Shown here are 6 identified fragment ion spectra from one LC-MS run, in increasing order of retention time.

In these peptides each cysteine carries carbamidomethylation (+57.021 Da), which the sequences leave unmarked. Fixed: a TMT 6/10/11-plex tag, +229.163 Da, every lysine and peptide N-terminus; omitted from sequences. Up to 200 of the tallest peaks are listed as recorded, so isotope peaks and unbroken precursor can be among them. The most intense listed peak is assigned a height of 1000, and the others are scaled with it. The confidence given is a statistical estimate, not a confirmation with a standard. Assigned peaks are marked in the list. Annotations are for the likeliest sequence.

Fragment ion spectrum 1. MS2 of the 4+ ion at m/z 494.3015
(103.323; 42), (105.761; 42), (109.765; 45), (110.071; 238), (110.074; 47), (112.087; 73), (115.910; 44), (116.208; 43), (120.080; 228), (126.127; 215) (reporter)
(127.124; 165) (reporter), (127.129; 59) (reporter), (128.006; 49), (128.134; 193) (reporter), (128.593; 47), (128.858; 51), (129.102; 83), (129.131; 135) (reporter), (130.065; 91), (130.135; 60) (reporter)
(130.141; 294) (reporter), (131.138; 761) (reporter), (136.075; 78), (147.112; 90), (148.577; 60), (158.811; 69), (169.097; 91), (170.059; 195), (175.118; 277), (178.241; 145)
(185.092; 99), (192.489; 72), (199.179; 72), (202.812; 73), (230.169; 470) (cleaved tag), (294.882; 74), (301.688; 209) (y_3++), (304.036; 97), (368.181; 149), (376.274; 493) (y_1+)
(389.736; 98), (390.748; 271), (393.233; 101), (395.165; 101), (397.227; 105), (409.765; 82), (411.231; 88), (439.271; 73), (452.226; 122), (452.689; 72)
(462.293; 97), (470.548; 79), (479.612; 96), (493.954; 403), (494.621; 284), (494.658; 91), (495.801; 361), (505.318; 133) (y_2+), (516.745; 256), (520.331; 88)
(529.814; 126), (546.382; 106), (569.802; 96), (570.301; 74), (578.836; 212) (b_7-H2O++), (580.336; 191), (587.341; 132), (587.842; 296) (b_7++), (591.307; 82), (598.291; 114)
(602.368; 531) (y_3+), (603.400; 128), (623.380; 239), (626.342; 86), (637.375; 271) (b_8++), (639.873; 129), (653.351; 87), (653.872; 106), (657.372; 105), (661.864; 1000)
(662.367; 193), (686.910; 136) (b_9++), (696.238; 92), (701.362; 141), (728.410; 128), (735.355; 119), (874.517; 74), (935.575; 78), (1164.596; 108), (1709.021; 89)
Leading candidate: SQSTKPSVVPEK
Confidence: 90%
PTMs: only the fixed ones | Bond coverage: 5 of 11

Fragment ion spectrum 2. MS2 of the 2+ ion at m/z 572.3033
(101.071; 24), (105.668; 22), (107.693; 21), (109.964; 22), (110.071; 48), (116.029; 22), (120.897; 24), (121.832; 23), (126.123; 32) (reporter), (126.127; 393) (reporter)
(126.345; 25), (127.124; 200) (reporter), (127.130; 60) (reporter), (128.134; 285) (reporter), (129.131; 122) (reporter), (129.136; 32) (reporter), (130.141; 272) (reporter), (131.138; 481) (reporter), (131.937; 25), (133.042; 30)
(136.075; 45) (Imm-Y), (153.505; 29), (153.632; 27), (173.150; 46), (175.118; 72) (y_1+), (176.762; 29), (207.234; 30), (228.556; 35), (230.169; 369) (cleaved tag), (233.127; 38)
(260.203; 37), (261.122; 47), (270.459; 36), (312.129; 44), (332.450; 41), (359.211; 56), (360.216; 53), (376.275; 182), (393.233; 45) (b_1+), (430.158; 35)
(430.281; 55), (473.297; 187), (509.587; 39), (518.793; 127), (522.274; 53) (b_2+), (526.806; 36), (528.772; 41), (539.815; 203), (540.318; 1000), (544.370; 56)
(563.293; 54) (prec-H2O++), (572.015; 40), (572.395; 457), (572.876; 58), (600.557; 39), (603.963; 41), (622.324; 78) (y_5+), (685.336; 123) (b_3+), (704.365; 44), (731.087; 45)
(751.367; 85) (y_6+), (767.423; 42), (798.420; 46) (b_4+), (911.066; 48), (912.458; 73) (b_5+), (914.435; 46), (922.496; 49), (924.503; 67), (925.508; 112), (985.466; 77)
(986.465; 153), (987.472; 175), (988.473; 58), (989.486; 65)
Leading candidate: YEYLNGR
Confidence: 90%
PTMs: only the fixed ones | Bond coverage: 6 of 6

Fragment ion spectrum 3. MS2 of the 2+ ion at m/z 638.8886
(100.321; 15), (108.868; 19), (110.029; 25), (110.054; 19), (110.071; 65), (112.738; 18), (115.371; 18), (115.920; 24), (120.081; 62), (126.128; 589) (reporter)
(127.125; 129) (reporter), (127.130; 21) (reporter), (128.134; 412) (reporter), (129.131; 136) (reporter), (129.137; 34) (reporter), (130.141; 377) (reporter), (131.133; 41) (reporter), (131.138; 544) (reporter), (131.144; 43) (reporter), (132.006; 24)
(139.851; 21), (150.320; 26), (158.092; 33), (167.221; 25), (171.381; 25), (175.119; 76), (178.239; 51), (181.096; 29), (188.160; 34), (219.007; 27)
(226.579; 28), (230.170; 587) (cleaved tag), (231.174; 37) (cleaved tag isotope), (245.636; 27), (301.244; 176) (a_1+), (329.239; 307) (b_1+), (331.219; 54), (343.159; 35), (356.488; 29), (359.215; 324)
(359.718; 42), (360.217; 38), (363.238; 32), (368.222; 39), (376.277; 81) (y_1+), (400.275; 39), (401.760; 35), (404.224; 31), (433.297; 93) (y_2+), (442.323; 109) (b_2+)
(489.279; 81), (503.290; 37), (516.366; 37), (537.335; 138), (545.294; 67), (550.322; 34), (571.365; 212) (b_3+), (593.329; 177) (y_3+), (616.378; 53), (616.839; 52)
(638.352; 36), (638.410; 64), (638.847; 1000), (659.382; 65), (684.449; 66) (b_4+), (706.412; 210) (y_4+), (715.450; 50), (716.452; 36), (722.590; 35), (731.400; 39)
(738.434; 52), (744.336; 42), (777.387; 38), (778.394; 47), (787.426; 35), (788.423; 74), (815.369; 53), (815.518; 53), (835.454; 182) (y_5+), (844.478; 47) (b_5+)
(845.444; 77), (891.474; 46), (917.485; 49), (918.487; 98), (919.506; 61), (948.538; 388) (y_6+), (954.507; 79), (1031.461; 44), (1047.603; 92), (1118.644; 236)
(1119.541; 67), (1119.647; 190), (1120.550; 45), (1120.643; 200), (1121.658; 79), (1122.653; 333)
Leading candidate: VLELCGK
Confidence: 99%
PTMs: only the fixed ones | Bond coverage: 6 of 6

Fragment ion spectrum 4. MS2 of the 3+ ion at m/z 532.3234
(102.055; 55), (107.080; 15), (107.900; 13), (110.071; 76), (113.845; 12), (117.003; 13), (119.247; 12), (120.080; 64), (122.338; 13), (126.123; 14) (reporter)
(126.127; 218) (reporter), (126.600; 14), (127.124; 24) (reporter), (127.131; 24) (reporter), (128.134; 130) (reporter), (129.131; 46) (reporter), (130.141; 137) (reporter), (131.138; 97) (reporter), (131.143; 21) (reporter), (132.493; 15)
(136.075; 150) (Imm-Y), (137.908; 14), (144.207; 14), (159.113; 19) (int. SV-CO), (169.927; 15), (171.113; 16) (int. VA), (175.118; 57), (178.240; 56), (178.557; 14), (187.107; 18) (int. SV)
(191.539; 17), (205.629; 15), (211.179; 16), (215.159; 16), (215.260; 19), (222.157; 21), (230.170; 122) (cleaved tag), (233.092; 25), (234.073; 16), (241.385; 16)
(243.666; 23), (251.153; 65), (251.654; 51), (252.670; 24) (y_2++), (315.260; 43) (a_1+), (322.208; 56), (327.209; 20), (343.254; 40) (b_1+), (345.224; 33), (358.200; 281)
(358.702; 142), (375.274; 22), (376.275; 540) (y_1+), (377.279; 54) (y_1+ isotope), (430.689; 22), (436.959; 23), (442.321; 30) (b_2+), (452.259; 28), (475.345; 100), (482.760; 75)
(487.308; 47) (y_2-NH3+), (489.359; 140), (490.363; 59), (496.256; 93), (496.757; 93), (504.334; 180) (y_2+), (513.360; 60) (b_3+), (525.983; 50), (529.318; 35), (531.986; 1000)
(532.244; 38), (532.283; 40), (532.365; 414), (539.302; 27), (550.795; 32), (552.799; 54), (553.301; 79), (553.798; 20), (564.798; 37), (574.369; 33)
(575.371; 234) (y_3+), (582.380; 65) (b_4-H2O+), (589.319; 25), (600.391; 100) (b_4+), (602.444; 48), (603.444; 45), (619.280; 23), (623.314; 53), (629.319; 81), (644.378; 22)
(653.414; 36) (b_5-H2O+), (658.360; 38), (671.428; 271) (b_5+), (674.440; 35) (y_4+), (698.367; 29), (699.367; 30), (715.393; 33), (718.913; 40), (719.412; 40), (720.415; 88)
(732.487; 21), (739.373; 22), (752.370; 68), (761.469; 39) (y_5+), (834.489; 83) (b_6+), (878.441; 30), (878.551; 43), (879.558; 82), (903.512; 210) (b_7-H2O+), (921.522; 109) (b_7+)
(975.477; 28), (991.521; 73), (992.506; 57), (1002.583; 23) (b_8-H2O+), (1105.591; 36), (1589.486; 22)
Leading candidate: LVASAYSVAQK
Confidence: 99%
PTMs: only the fixed ones | Bond coverage: 10 of 10

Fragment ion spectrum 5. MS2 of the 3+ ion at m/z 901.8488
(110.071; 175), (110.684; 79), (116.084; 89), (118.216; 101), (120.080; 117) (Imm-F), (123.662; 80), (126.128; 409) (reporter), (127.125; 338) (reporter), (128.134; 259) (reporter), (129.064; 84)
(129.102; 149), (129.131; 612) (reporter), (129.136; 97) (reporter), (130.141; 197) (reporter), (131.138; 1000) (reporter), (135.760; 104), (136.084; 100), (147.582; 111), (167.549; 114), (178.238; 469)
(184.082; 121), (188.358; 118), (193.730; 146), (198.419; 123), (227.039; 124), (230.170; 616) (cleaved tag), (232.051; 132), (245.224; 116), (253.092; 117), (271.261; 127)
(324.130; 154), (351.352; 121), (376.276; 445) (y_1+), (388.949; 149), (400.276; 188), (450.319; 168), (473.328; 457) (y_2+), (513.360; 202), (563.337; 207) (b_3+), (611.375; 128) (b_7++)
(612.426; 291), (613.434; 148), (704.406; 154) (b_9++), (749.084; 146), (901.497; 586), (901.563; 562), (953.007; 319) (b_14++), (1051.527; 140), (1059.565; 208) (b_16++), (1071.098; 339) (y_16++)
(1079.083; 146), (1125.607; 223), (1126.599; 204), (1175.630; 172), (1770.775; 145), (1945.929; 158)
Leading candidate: FSVPGFKGEGPEVDVNLPK
Confidence: 90%
PTMs: only the fixed ones | Bond coverage: 7 of 18

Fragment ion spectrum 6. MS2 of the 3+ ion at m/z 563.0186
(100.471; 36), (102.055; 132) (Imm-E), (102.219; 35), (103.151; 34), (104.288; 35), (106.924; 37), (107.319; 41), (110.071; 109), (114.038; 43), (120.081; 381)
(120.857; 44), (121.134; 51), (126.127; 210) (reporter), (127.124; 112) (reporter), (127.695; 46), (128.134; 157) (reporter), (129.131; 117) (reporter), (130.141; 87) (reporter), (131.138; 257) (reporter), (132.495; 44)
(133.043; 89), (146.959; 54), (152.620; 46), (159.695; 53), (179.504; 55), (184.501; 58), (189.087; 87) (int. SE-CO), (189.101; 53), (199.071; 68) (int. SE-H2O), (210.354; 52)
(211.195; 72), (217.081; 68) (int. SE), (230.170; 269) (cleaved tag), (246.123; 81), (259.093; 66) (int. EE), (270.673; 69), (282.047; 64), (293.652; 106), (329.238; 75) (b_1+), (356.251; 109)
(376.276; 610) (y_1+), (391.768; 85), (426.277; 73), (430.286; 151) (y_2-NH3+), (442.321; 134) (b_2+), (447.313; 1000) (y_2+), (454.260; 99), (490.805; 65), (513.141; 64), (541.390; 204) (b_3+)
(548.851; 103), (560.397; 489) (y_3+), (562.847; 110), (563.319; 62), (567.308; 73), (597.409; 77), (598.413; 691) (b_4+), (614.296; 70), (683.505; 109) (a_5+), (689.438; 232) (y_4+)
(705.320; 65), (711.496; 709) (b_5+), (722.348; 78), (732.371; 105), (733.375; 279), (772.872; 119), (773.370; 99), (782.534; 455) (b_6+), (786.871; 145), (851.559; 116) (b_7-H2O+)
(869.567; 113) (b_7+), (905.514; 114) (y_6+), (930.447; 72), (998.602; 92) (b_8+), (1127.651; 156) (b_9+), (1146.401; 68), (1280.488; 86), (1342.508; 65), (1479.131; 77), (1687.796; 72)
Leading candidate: VLVGLASEELAK
Confidence: 99%
PTMs: only the fixed ones | Bond coverage: 11 of 11

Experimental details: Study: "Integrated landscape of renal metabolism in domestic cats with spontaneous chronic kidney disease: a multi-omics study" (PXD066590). Sample origin: Felis catus. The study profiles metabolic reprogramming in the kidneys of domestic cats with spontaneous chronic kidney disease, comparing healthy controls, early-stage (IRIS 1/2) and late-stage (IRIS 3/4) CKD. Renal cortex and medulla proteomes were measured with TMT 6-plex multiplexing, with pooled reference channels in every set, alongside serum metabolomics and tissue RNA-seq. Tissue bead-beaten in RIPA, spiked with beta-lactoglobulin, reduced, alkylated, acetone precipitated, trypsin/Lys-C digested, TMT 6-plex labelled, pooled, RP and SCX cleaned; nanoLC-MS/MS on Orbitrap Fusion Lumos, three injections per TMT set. Sample conditions: material: kidney medulla. The proteins were cleaved with trypsin. Run on Orbitrap Fusion Lumos.